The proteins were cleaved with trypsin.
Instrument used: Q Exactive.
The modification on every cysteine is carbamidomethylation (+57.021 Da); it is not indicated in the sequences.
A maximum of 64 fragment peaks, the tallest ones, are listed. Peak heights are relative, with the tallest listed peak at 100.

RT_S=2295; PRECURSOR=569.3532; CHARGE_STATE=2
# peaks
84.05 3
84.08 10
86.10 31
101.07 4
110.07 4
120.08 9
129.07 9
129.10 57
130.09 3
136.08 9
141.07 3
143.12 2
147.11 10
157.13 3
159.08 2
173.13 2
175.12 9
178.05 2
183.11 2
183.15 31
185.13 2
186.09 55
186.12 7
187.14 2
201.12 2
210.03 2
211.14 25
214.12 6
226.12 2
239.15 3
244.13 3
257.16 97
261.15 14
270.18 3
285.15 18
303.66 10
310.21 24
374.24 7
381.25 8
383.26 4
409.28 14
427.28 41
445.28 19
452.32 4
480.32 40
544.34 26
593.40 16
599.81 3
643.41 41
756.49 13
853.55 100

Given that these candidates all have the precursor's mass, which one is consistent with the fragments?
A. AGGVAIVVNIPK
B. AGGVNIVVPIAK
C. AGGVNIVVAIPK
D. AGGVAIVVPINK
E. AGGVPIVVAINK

The answer is E, AGGVPIVVAINK.

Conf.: near certain, 99%
Assignments:
| m/z | ion |
|---|---|
| 84.08 | imm K-17 |
| 86.10 | imm L/I |
| 101.07 | a2 |
| 129.07 | b2 |
| 129.10 | y1-18 |
| 130.09 | y1-17 |
| 147.11 | y1 |
| 157.13 | int(AI-28) |
| 183.15 | int(PI-28) |
| 185.13 | int(AI) |
| 186.09 | b3 |
| 211.14 | int(PI) |
| 214.12 | int(GGV) |
| 244.13 | y2-17 |
| 257.16 | a4 |
| 261.15 | y2 |
| 270.18 | int(VVA) |
| 285.15 | b4 |
| 310.21 | int(VPI) |
| 374.24 | y3 |
| 409.28 | int(VPIV) |
| 427.28 | y8^2+ |
| 445.28 | y4 |
| 480.32 | int(PIVVA) |
| 544.34 | y5 |
| 593.40 | int(PIVVAI) |
| 643.41 | y6 |
| 756.49 | y7 |
| 853.55 | y8 |